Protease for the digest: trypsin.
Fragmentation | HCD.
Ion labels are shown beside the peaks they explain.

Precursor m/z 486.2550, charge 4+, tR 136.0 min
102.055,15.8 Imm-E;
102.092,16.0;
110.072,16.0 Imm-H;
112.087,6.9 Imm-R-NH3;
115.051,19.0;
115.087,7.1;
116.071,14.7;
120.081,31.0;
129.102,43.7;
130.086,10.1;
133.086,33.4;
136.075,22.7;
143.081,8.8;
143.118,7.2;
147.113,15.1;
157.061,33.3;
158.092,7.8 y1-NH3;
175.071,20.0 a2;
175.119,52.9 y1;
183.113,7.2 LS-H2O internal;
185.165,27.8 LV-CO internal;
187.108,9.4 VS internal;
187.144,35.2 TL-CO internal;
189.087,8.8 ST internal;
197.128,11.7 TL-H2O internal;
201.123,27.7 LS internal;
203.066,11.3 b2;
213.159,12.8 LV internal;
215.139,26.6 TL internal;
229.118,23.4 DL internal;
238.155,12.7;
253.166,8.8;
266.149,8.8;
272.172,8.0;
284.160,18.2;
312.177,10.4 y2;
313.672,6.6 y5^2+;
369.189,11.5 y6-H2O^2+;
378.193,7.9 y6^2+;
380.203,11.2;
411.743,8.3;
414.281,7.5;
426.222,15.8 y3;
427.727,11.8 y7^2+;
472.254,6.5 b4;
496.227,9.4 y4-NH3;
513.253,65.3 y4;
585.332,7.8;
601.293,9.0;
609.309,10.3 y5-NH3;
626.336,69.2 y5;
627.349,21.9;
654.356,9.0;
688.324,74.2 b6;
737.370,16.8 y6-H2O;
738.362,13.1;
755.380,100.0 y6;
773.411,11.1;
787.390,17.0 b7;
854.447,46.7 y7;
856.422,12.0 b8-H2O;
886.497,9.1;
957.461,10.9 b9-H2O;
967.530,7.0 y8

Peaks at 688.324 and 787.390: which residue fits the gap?
The step is 99.066; valine (V) has residue mass 99.068 and matches it.

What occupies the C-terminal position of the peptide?
R, arginine.

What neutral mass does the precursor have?
1940.991 Da [(m/z − 1.00728) × 4].

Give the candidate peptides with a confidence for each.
{"SDLRTDVSTLVELSNHR": "99%"}

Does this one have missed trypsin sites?
Count: 1. Location: after R4.